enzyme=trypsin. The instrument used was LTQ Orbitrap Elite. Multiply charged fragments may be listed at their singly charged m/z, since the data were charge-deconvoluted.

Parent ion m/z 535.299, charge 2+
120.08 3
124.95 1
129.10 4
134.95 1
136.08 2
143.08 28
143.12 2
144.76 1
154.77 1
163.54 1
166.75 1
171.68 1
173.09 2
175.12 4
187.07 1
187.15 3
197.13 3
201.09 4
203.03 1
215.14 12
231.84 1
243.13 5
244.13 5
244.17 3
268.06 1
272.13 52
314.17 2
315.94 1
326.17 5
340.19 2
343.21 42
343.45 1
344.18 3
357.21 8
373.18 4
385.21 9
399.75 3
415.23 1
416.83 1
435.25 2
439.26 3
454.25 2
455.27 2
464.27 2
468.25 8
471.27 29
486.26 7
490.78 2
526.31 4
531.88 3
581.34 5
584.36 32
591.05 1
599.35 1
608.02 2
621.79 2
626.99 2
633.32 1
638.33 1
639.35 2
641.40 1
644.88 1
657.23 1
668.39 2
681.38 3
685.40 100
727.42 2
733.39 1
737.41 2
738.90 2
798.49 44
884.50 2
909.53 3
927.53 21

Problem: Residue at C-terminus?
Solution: Arginine (R).

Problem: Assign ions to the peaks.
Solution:
m/z 175.12: y(1)
m/z 343.21: y(3)
m/z 471.27: y(4)
m/z 584.36: y(5)
m/z 685.40: y(6)
m/z 798.49: y(7)
m/z 399.75: y(7)^2
m/z 927.53: y(8)
m/z 464.27: y(8)^2
m/z 143.08: b(2)
m/z 272.13: b(3)
m/z 385.21: b(4)
m/z 486.26: b(5)
m/z 599.35: b(6)
m/z 454.25: y(4)-NH3
m/z 455.27: y(8)-H2O^2
m/z 490.78: y(9)-H2O^2
m/z 468.25: b(5)-H2O
m/z 581.34: b(6)-H2O
m/z 244.13: a(3)
m/z 357.21: a(4)
m/z 526.31: p-H2O^2
m/z 173.09: int. AE-CO
m/z 187.15: int. IT-CO
m/z 197.13: int. IT-H2O
m/z 201.09: int. AE
m/z 215.14: int. IT
m/z 243.13: int. EI
m/z 314.17: int. AEI
m/z 326.17: int. EIT-H2O
m/z 344.18: int. EIT

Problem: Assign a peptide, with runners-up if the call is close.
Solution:
#1 AAEITLQPAR (prob. 0.90)

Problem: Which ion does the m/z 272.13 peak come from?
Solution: Ion: b(3). m/z: 272.13. Corresponds to the first 3 residues (AAE), charge 1+.

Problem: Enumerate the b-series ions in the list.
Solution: b2, b3, b4, b5 and b6.

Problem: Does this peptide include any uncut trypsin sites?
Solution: Missed cleavages: none.